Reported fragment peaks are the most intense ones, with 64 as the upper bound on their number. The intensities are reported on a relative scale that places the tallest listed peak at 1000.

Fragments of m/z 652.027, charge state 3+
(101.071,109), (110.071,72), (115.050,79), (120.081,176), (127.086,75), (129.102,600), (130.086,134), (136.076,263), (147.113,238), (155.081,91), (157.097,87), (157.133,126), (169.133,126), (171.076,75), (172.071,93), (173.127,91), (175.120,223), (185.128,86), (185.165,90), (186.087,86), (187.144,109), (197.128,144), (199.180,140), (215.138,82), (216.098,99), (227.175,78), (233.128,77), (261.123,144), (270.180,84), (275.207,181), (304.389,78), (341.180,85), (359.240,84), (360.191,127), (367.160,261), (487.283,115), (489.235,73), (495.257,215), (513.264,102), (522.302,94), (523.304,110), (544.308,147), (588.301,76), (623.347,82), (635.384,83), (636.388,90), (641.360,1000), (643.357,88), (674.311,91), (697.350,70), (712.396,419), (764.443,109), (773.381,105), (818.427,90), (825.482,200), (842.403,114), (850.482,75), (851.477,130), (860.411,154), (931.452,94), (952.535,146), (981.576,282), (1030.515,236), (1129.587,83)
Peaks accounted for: 147.11 y1+ +K, 275.21 y2+ +K, 487.28 y4+ +PD, 544.31 y5+ +G, 641.36 y6+ +P, 712.40 y7+ +A, 825.48 y8+ +I, 981.58 y10+ +GV, 197.13 b2+ +VP, 360.19 b3+ +Y, 588.30 b5+ +VE, 773.38 b7+ +GQ, 860.41 b8+ +S, 1030.52 b10+ +IG, 1129.59 b11+ +V, 129.10 y1-H2O+, 130.09 y1-NH3+, 623.35 y6-H2O+, 842.40 b8-H2O+, 169.13 a2+, 127.09 internal PG-CO, 155.08 internal PG, 157.10 internal GV, 157.13 internal IA-CO, 185.13 internal IA, 186.09 internal GQ, 216.10 internal QS, 233.13 internal PY-CO, 261.12 internal PY, 270.18 internal IGV, 341.18 internal PDK, 367.16 internal PGPD, 489.24 internal PYVE, 495.26 internal PGPDK, 674.31 internal PYVEGQ, 101.07 immonium Q, 136.08 immonium Y
Possible identities:
* VPYVEGQSIGVIAPGPDKK - 98%
Molecular formula: C89H144N22O27
Theoretical neutral mass: 1953.0571 Da
Share of listed intensity explained: 71%
Backbone bonds with an ion: 14 of 18
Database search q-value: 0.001
Stretches of unproven order: V1-P2, V4-E5, G6-Q7, P16-D17

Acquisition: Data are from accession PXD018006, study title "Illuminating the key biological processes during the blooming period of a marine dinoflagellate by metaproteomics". The sample derives from Prorocentrum donghaiense. Trypsin digestion, Strata-X C18 desalting, high-pH reversed-phase fractionation into 10 fractions, each analysed twice by nano-LC-MS/MS on a Q Exactive HF, data-dependent top-30 acquisition, label-free. Experimental condition: material: cells (field phytoplankton); setting: coastal sea, dinoflagellate bloom area; extract: tryptic peptides, high-pH reversed-phase fraction. Enzymatic digestion was performed using trypsin. For these measurements the instrument was Q Exactive HF and fragmentation was done by HCD.